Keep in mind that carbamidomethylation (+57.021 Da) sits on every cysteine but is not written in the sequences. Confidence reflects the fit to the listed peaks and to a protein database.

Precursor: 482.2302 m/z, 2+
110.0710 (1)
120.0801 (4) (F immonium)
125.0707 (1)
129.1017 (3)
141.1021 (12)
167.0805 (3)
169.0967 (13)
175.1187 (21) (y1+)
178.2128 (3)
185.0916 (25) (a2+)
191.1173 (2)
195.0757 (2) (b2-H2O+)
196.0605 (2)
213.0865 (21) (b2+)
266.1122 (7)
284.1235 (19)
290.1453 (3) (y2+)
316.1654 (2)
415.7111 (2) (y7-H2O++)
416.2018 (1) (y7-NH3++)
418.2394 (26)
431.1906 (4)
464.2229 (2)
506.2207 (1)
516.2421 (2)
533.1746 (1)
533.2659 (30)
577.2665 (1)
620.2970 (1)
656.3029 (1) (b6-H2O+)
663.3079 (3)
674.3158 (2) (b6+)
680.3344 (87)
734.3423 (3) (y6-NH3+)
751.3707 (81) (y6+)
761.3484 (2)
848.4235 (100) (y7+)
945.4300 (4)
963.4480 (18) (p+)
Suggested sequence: DPKDFADR [80%]

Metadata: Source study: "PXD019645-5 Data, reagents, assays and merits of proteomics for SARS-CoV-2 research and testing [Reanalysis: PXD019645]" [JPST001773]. Peptides were produced with trypsin as the protease. Tandem mass spectra were obtained on Orbitrap Fusion Lumos.